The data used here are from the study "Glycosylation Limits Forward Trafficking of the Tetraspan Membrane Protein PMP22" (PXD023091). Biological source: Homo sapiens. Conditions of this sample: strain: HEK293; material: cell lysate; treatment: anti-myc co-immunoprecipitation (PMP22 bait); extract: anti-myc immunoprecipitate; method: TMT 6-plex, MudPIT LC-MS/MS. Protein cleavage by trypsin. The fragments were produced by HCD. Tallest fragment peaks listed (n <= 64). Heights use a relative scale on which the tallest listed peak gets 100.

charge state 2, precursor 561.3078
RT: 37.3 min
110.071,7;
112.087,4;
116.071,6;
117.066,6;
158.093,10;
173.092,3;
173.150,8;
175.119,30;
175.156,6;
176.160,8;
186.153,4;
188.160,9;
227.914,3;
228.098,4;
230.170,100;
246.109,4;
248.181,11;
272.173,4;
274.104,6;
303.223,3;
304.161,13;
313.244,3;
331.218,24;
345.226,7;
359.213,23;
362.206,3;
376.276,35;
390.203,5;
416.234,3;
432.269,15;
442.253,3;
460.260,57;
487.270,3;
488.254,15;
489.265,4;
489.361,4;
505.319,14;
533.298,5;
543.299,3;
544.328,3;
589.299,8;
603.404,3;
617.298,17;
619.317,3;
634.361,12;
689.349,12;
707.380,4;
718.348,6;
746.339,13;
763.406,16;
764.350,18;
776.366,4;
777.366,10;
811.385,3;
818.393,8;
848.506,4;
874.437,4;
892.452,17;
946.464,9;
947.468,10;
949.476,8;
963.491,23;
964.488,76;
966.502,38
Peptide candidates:
- C[Carbamidomethyl]IITEEK[TMT6plex] [0.95]
Calculated mass: 1120.6001 Da
Backbone bonds with an ion: 3 of 6
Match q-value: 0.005
Protein match: Vam6/Vps39-like protein (VPS39, Q96JC1)
Species: Homo sapiens
Measured neutral mass: 1120.601 Da
Explained peaks: 230.17: cleaved tag, 460.26: a4, 376.28: y1, 359.21: a3, 617.30: b5, 488.25: b4, 505.32: y2, 746.34: b6, 634.36: y3, 589.30: a5, 718.35: a6, 416.23: y5-NH3^2